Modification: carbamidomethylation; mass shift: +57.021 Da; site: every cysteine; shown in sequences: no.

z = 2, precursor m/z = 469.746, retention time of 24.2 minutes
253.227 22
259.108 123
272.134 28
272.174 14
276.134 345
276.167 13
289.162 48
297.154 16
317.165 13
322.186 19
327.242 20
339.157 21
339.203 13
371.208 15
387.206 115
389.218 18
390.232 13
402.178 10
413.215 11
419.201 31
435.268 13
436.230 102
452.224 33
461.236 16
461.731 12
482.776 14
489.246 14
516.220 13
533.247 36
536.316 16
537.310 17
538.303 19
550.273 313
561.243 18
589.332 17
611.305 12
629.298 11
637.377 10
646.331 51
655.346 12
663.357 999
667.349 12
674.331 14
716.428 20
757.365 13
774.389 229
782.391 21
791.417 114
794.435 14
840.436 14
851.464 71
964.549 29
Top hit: FQLNFNR
Est. probability: 99%
PTMs: none; Explained intensity: 77%; Measured neutral mass: 937.477 Da
Peak assignments: 663.357 (y5), 276.134 (b2), 550.273 (y4), 774.389 (y6-17), 259.108 (b2-17), 791.417 (y6), 436.230 (y3), 646.331 (y5-17), 289.162 (y2), 533.247 (y4-17), 419.201 (y3-17), 272.134 (y2-17), 389.218 (b3), 461.236 (precursor-17^2+), 371.208 (b3-18), 489.246 (LNFN internal)
Probably mixed in: VMGGVLGGTVFKDK (3+, m/z 469.93): 390.232 (y3), 794.435 (y7), 851.464 (y8), 964.549 (y9)

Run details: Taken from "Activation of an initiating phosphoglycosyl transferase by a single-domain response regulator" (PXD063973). This one is from Myxococcus xanthus DK 1622. Recorded for this sample: strain: DK1622 background; material: cells. Digest: trypsin. Instrument used: Orbitrap Exploris 480. Fragmentation used: HCD.